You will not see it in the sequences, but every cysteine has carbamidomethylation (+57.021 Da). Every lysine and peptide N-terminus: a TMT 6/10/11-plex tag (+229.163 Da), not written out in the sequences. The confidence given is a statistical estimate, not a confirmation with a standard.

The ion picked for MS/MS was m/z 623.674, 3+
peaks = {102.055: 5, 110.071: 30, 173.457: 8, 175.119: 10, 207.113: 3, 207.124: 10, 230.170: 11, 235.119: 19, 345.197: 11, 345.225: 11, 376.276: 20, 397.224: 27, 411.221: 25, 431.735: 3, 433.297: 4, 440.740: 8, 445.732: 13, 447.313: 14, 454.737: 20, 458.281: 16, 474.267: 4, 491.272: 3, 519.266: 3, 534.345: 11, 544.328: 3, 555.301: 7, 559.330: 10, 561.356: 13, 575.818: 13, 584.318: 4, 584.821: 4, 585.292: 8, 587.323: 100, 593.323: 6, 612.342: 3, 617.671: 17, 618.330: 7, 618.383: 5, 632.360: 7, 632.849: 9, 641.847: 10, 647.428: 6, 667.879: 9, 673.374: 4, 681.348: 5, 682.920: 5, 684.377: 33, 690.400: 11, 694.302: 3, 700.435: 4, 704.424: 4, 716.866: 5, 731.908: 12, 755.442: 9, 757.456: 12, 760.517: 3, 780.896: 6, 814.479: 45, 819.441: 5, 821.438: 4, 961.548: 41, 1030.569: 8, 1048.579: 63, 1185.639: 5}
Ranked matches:
- DLEPHSFGGLLEGIR | 99%
Molecular formula: C81[13C]4H134N21[15N]O25 | Calculated monoisotopic mass: 1867.9995 Da | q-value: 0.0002 | Source protein: TSC22 domain family protein 4 (TSC22D4, Q9Y3Q8) | Species: Homo sapiens | Precursor neutral mass: 1868.000 Da
What each peak is: 102.06 immonium E; 110.07 immonium H; 175.12 y1; 207.12 int(PH-28); 230.17 whole tag; 235.12 int(PH); 345.20 b1; 345.23 y3; 411.22 b5(2+); 445.73 b6-18(2+); 454.74 b6(2+); 458.28 b2; 474.27 y4; 519.27 b7-18(2+); 559.33 a3; 584.32 y11-18(2+); 584.82 y11-18(2+) iso1; 585.29 b9(2+); 587.32 b3; 593.32 y11(2+); 617.67 precursor-18(3+); 632.85 y12-18(2+); 684.38 b4; 700.44 y6; 757.46 y7; 814.48 y8; 821.44 b5; 961.55 y9; 1030.57 y10-18; 1048.58 y10; 1185.64 y11

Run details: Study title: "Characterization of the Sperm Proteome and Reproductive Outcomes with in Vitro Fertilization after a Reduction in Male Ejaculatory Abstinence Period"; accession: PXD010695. Derived from Homo sapiens. Experimental condition: material: sperm from semen; clinical group: normal. Protease used: trypsin. Instrument: Orbitrap Fusion; fragmentation: HCD.